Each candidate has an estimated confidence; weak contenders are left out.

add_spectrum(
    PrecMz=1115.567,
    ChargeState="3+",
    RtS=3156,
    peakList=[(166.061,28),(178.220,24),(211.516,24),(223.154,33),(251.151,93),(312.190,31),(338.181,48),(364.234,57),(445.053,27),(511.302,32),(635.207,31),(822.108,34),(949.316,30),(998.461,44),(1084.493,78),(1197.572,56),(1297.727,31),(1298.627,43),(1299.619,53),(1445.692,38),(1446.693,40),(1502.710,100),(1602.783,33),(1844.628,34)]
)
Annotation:
ion	m/z
y2+	338.181
y9+	1084.493
y10+	1197.572
y11+	1298.627
y12+	1445.692
y13+	1502.710
b2+	251.151
b3+	364.234
b4+	511.302
a2+	223.154
y11+ M+1	1299.619
y12+ M+1	1446.693
Candidate peptides:
  IHLFEKPAFDVEGFLVGFTLSSLNSEEYR [probable]
Modifications: none
Explained intensity: 64%
Bonds covered: 9 of 28
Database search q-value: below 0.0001
Protein match: Uncharacterized protein (Fjoh_2067, A5FI73)
Protein positions: 15-43
Observed mass: 3343.679 Da
Stretches of unproven order: I1-H2, E5-V16, S21-E27, Y28-R29

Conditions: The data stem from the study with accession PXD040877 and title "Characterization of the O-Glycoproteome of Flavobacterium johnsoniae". Biological source: Flavobacterium johnsoniae UW101. Sample conditions: strain: UW101; extract: SDS-PAGE gel bands, trypsin digest. The peptides come from proteins digested with trypsin. MS/MS acquired on Orbitrap Fusion Lumos.